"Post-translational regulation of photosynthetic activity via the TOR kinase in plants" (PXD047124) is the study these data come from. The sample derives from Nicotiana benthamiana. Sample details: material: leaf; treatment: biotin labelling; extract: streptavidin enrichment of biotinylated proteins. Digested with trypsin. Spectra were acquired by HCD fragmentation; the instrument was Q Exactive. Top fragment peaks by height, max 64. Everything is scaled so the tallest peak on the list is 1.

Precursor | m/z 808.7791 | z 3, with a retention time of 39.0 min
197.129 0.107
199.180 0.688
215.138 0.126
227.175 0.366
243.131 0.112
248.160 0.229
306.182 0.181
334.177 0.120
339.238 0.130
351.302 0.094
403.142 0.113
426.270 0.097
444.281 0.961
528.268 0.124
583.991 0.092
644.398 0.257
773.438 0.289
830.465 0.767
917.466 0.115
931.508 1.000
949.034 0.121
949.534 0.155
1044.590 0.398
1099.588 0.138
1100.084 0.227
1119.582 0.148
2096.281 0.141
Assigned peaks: y2+ = 248.160, y4+ = 444.281, y6+ = 644.398, y7+ = 773.438, y8+ = 830.465, y9+ = 931.508, y10+ = 1044.590, y18++ = 949.034, y21++ = 1099.588, b2+ = 227.175, b5+ = 528.268, y4-H2O+ = 426.270, a2+ = 199.180, internal PV = 197.129, internal LT = 215.138, internal LE = 243.131, internal PLK = 339.238, y18++ M+1 = 949.534, y21++ M+1 = 1100.084
Likeliest peptide: LLEGDPLKIDQSALTGESLPVTK
Probability correct: 0.90
Molecular formula: C107H182N26O37
Calculated monoisotopic mass: 2423.3159 Da
Precursor mass error: -0.2 ppm
Explained intensity: 86%
Bond coverage: 9 of 22
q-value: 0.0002
Measured neutral mass: 2423.315 Da